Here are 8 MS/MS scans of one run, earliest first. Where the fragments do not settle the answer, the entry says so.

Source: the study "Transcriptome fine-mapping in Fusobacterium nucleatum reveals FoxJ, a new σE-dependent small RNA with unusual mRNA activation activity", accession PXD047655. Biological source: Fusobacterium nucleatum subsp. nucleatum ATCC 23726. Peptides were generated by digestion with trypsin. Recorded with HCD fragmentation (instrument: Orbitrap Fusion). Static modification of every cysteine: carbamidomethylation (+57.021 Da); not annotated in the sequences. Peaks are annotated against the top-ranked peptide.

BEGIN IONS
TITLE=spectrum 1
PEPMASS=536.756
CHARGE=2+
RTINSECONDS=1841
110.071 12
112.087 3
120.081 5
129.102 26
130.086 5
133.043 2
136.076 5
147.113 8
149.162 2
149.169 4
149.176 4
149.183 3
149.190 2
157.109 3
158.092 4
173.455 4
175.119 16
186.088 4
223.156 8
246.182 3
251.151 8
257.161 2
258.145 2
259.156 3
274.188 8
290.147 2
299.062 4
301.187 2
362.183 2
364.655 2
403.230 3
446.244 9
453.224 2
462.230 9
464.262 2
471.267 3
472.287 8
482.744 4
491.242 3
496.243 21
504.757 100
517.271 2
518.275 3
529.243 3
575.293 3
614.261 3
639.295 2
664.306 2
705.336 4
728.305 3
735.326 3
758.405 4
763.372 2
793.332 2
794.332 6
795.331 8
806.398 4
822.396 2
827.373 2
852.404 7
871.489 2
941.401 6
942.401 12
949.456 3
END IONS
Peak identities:
175.119,y1
274.188,y2
639.295,b5
157.109,y1-H2O
158.092,y1-NH3
257.161,y2-NH3
705.336,y6-CH4SO
852.404,y7-CH4SO
575.293,b5-CH4SO
735.326,b6-CH4SO
504.757,prec-CH4SO++
112.087,immonium R-NH3
120.081,immonium F
133.043,immonium C(cam)
Interpretation: RFTSM[Oxidation]CVR
Confidence: good
Taxon: Fusobacterium nucleatum
Neutral mass: 1071.497 Da

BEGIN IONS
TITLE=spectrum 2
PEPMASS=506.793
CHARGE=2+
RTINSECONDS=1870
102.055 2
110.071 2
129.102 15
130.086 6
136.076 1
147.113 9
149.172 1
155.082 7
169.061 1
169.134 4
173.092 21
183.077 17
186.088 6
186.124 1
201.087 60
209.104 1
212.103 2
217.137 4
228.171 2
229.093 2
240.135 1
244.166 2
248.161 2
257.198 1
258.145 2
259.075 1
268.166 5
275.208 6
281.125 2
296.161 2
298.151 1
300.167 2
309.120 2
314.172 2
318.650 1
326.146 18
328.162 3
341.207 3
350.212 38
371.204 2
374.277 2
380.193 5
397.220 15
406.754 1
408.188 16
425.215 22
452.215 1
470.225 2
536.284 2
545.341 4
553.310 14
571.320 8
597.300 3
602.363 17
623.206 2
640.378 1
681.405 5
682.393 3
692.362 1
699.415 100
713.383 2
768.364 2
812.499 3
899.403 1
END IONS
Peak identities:
147.113,y1
275.208,y2
374.277,y3
545.341,y5
602.363,y6
699.415,y7
350.212,y7++
812.499,y8
406.754,y8++
201.087,b2
314.172,b3
129.102,y1-H2O
130.086,y1-NH3
257.198,y2-H2O
682.393,y7-NH3
183.077,b2-H2O
296.161,b3-H2O
102.055,a1
173.092,a2
155.082,internal-PG
212.103,internal-PGG
228.171,internal-VK
229.093,internal-GGN
268.166,internal-IPG
326.146,internal-PGGN
328.162,internal-GGNV
425.215,internal-PGGNV
553.310,internal-PGGNVK
Interpretation: EAIPGGNVKK
Confidence: firm
Taxon: Fusobacterium nucleatum
Neutral mass: 1011.571 Da

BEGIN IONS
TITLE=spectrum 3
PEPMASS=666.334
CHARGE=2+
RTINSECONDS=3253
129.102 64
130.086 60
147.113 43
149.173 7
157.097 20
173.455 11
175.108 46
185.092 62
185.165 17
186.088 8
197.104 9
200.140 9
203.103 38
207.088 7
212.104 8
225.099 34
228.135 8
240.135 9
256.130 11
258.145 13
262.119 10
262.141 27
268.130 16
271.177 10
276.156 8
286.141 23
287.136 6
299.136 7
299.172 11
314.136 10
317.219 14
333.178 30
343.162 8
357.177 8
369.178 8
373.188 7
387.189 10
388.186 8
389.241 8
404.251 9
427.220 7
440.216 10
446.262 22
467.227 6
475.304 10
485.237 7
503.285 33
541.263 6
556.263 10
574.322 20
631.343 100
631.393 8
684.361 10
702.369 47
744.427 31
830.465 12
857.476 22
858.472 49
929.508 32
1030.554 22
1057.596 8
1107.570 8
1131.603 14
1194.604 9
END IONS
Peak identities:
147.113,y1
317.219,y3
446.262,y4
857.476,y8
1107.570,y10
1194.604,y11
225.099,b2
129.102,y1-H2O
130.086,y1-NH3
207.088,b2-H2O
197.104,a2
Interpretation: HSSYPNSLEGLK
Confidence: firm
Taxon: Fusobacterium nucleatum
Neutral mass: 1330.653 Da
Likely also present: KFNLKPTDLEK, 2+, precursor 666.88. Ions: y2 276.156, y3 389.241, b5 631.393, y6 702.369, y7 830.465, y9 1057.596

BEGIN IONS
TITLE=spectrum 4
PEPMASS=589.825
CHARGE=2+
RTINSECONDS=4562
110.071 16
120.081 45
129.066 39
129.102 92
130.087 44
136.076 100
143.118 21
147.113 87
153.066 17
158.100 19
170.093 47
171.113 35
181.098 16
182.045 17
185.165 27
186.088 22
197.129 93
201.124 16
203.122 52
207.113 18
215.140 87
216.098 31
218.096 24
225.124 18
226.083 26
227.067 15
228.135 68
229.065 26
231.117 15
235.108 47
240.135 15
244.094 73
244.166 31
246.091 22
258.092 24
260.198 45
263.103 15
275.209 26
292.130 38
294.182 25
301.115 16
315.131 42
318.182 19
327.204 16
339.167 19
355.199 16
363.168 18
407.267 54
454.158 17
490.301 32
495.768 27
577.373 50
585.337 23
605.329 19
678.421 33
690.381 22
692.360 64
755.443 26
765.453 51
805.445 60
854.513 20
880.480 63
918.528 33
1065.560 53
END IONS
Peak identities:
147.113,y1
260.198,y2
407.267,y3
577.373,y5
678.421,y6
765.453,y7
880.480,y8
1065.560,y10
171.113,b2
129.102,y1-H2O
130.087,y1-NH3
495.768,y9-H2O++
143.118,a2
301.115,internal-GQD
318.182,internal-GLF
120.081,immonium F
Interpretation: LGQDSTGLFLK
Confidence: firm
Taxon: Fusobacterium nucleatum
Neutral mass: 1177.635 Da
Likely also present: EINEAYQILSDSQKK, 3+, precursor 589.30. Ions: y2 275.209, y4 490.301, y5 605.329, y6 692.360, y7 805.445, y8 918.528

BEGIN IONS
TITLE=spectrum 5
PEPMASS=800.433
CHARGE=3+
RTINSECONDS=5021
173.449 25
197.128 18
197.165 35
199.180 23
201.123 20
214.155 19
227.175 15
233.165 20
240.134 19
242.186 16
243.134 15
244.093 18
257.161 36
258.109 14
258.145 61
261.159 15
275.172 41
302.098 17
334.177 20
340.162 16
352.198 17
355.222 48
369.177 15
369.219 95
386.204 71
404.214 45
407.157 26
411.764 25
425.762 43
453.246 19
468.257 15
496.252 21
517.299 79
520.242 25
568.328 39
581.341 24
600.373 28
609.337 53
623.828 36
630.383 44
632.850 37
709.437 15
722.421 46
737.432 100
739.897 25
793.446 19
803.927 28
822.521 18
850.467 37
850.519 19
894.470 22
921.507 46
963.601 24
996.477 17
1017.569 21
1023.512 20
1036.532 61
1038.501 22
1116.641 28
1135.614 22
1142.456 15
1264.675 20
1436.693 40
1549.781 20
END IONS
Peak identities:
275.172,y2
404.214,y3
517.299,y4
630.383,y5
793.446,y6
850.467,y7
921.507,y8
1036.532,y9
1436.693,y13
1549.781,y14
242.186,b2
600.373,b6
737.432,b7
369.219,b7++
850.519,b8
425.762,b8++
963.601,b9
568.328,b11++
632.850,b12++
739.897,b14++
803.927,b16++
257.161,y2-H2O
258.145,y2-NH3
386.204,y3-H2O
709.437,a7
822.521,a8
199.180,internal-LI-CO
201.123,internal-VT
227.175,internal-LI
243.134,internal-IE
244.093,internal-DAG
258.109,internal-EQ
302.098,internal-GDE
334.177,internal-GYI
340.162,internal-TTH
352.198,internal-THL
407.157,internal-DAGY
453.246,internal-TTHL
Interpretation: KIGVTTHLIGDEVDAGYIIEQK
Confidence: firm
Taxon: Fusobacterium nucleatum
Neutral mass: 2398.277 Da

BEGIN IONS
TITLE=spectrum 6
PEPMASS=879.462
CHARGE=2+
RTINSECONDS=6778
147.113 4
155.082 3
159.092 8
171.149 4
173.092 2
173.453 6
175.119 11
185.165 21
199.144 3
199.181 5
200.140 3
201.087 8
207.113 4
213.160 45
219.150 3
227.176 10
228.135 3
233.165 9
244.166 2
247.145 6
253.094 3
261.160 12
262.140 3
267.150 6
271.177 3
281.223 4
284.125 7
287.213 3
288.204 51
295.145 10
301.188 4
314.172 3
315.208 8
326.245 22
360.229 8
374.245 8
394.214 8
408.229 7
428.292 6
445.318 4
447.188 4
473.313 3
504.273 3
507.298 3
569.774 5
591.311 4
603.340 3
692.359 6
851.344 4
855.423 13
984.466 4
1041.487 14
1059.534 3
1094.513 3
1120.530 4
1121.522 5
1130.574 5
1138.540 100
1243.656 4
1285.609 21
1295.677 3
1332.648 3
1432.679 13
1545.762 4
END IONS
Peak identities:
175.119,y1
288.204,y2
591.311,y5
692.359,y6
855.423,y7
984.466,y8
1041.487,y9
1138.540,y10
569.774,y10++
1285.609,y11
1432.679,y12
1545.762,y13
213.160,b2
326.245,b3
473.313,b4
271.177,y2-NH3
1120.530,y10-H2O
1121.522,y10-NH3
185.165,a2
445.318,a4
155.082,internal-PG
199.181,internal-LL-CO
227.176,internal-LL
233.165,internal-LF-CO
261.160,internal-LF
267.150,internal-FF-CO
284.125,internal-PGE
295.145,internal-FF
374.245,internal-LLF
408.229,internal-LFF
447.188,internal-PGEY
Interpretation: VLLFFPGEYTSTDLR
Confidence: firm
Taxon: Fusobacterium nucleatum
Neutral mass: 1756.909 Da

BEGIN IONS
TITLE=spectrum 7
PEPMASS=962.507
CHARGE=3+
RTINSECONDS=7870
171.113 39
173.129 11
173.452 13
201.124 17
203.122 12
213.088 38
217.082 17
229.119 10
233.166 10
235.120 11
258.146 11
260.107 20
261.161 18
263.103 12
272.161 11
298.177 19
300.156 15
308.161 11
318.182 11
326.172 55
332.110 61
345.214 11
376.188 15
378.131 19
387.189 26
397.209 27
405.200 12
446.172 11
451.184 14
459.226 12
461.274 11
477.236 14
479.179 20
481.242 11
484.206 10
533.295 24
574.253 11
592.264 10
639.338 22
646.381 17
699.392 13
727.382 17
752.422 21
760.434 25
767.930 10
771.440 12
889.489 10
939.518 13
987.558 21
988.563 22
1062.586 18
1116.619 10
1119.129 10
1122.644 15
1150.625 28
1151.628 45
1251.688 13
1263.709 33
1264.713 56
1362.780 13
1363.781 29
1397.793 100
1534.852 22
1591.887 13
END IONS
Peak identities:
405.200,y3
533.295,y4
646.381,y5
1116.619,y9
1397.793,y12
1534.852,y13
767.930,y13++
939.518,y16++
1062.586,y18++
1119.129,y19++
171.113,b2
272.161,b3
387.189,b4
258.146,y2-H2O
484.206,b5-H2O
332.110,internal-TDD
376.188,internal-DFL
378.131,internal-DDF
461.274,internal-LFVT
477.236,internal-FVTE
479.179,internal-TDDF
481.242,internal-TEIH
639.338,internal-PALVEE
Interpretation: AVTDDFLFVTEIHPALVEEILKEEK
Confidence: good
Taxon: Fusobacterium nucleatum
Neutral mass: 2884.499 Da
Likely also present: MQADLVLYNIGQLVTSR, 2+, precursor 961.02. Ions: b2 260.107, b4 446.172, y7 760.434, y9 987.558, y10 1150.625, y11 1263.709, y12 1362.780

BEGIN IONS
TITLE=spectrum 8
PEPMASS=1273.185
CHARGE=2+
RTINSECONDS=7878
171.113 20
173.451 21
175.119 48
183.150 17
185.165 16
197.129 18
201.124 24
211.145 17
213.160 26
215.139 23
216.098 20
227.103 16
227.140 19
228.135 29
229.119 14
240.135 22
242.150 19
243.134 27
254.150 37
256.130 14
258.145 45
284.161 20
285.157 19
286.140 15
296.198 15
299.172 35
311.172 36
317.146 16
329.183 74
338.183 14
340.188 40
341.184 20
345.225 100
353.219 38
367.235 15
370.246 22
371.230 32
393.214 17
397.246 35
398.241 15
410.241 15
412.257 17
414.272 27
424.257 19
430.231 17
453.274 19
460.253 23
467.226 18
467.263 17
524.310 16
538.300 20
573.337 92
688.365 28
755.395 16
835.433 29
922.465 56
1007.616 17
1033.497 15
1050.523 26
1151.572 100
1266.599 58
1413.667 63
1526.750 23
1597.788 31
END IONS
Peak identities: none made
Interpretation: unidentified
Neutral mass: 2544.355 Da